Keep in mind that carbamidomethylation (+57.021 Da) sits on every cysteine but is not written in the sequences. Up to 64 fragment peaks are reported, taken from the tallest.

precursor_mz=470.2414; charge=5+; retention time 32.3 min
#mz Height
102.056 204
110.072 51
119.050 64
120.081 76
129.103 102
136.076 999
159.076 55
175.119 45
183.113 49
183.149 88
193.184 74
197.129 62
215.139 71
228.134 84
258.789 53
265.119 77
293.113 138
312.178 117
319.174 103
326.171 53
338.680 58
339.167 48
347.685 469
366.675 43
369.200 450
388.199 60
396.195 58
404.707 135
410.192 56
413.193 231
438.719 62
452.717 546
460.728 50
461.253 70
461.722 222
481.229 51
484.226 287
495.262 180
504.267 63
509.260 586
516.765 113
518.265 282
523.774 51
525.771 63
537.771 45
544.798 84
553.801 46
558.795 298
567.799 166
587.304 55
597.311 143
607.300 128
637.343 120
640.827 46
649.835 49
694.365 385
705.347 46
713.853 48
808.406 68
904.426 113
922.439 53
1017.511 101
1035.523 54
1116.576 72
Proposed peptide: EGAIHREELVYELNPLDHRG
ID confidence: confident
Mods: none
Chemical formula: C102H159N31O33
Monoisotopic mass: 2346.1717 Da
Precursor mass error: -0.4 ppm
Matched intensity: 75%
Peaks accounted for:
- 136.076: imm Y
- 509.260: b9-H2O²⁺
- 452.717: b8-H2O²⁺
- 347.685: y6²⁺
- 369.200: y3
- 694.365: y6
- 558.795: b10-H2O²⁺
- 484.226: y4
- 518.265: b9²⁺
- 461.722: b8²⁺
- 102.056: a1
- 567.799: b10²⁺
- 597.311: y5
- 293.113: int(YE)
- 404.707: y7²⁺
- 607.300: y10²⁺
- 516.765: y9-H2O²⁺
- 904.426: b8-H2O
- 1017.511: b9-H2O
- 228.134: int(LN)
- 265.119: int(YE-CO)
- 1116.576: b10-H2O
- 461.253: y8²⁺
- 808.406: y7
- 525.771: y9²⁺
- 388.199: b7-H2O²⁺
- 396.195: y7-NH3²⁺
- 338.680: y6-H2O²⁺
- 159.076: a2
- 1035.523: b9
- 922.439: b8
- 326.171: int(PLD)
- 110.072: imm H
- 713.853: b12²⁺

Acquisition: The biological material was derived from Homo sapiens. Recorded for this sample: material: blood plasma; clinical group: obesity; extract: undepleted plasma digest. Tandem mass spectra were obtained by HCD.